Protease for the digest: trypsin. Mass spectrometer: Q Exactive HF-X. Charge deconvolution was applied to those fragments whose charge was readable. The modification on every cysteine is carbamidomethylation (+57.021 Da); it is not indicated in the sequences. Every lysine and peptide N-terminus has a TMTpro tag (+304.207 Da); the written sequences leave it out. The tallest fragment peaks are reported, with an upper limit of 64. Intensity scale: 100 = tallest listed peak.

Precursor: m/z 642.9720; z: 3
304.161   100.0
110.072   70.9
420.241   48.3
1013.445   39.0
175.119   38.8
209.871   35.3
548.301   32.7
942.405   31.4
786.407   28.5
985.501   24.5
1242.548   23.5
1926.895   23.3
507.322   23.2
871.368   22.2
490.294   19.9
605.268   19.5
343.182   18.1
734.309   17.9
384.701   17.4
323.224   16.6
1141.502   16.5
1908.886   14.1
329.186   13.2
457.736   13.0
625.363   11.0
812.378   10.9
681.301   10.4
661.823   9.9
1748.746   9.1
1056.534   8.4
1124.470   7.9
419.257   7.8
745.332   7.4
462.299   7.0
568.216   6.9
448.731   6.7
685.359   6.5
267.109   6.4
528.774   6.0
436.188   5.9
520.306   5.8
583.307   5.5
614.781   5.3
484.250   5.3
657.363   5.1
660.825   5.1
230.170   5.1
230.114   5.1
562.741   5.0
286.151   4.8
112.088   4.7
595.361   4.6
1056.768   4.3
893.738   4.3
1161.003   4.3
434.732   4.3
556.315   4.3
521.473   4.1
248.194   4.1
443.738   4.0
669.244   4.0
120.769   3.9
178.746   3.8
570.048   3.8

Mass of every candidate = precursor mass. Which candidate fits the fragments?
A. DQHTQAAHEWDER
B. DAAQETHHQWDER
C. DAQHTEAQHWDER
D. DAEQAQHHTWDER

A fits best.

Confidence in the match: 99%
Fragment assignments: 110.072 immonium H | 112.088 immonium R-NH3 | 175.119 y1 | 230.114 TQ internal | 267.109 HE internal | 286.151 y2-H2O | 304.161 y2 | 343.182 b3^2 | 384.701 b4-H2O^2 | 420.241 b1 | 436.188 y6^2 | 448.731 b5-H2O^2 | 457.736 b5^2 | 484.250 b6-H2O^2 | 520.306 a2 | 528.774 b7^2 | 548.301 b2 | 562.741 y9-NH3^2 | 568.216 HEWD internal | 605.268 y4 | 657.363 a3 | 661.823 b9^2 | 681.301 y11-H2O^2 | 685.359 b3 | 734.309 y5 | 745.332 y12-H2O^2 | 786.407 b4 | 812.378 b11^2 | 871.368 y6 | 942.405 y7 | 985.501 b6 | 1013.445 y8 | 1056.534 b7 | 1124.470 y9-NH3 | 1141.502 y9 | 1242.548 y10 | 1926.895 precursor